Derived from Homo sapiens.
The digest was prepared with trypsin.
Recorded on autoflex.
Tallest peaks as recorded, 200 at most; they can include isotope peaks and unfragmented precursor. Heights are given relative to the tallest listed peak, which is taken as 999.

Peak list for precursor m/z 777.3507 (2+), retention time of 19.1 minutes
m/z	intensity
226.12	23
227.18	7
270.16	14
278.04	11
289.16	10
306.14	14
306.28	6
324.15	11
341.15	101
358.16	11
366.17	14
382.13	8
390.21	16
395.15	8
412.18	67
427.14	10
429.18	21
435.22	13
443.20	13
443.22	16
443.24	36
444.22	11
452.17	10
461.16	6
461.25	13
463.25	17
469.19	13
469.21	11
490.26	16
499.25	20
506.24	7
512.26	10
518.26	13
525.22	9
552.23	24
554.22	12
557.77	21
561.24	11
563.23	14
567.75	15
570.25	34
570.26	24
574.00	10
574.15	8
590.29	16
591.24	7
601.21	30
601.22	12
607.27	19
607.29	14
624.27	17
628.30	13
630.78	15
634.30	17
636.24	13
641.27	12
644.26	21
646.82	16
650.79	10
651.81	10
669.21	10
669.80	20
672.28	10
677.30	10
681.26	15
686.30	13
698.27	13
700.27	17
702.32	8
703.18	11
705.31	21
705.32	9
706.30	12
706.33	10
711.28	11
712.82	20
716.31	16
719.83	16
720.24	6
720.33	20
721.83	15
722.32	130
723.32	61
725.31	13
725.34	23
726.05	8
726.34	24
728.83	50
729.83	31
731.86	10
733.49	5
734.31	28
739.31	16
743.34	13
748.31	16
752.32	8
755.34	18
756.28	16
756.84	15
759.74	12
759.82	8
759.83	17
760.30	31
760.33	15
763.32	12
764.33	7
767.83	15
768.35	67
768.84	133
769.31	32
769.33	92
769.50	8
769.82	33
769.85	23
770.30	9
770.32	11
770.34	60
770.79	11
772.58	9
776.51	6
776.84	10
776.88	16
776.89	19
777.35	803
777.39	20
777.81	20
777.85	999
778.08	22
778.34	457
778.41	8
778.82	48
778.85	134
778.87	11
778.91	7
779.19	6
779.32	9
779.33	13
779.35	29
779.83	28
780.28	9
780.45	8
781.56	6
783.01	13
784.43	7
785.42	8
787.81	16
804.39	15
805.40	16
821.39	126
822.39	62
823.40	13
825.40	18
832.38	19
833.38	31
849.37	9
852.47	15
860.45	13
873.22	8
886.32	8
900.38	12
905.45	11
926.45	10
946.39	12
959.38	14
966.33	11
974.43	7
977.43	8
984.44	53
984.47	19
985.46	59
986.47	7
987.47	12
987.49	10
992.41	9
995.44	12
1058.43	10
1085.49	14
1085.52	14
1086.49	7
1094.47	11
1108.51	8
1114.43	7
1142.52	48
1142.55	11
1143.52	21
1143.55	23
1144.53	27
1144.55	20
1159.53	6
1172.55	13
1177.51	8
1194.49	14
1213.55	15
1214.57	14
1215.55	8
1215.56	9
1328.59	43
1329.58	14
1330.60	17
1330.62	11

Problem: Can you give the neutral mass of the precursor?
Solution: In daltons, 1552.687, from (m/z − 1.00728) × 2.

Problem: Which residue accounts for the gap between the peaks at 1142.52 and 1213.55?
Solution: A difference of 71.03 is observed; it matches alanine (A), residue mass 71.04.

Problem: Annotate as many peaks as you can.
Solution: 289.16 y2 +NR; 390.21 y3 +T; 461.25 y4 +A; 722.32 y6 +C(cam)T; 821.39 y7 +V; 984.47 y8 +Y; 1085.49 y9 +T; 1142.52 y10 +G; 1213.55 y11 +A; 607.29 y11(2+); 1328.59 y12 +D; 728.83 y13(2+) +Q; 226.12 b2 +PQ; 341.15 b3 +D; 412.18 b4 +A; 469.21 b5 +G; 570.25 b6 +T; 832.38 b8 +YV; 992.41 b9 +C(cam); 443.24 y4-18; 444.22 y4-17; 705.31 y6-17; 719.83 y13-18(2+); 720.33 y13-17(2+); 452.17 b5-17; 552.23 b6-18; 768.35 p-18(2+); 768.84 p-17(2+); 777.35 p(2+); 723.32 y6 M+1; 769.33 p-17(2+) M+1; 822.39 y7 M+1; 823.40 y7 M+2; 1086.49 y9 M+1; 1143.52 y10 M+1; 1144.53 y10 M+2; 1329.58 y12 M+1; 1330.60 y12 M+2

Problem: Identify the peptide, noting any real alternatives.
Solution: PQDAGTYVC(cam)TATNR, 0.99

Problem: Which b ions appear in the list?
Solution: b2, b3, b4, b5, b6, b8 and b9.

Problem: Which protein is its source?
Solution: Basement membrane-specific heparan sulfate proteoglycan core protein (HSPG2, P98160), residues 3633 to 3646.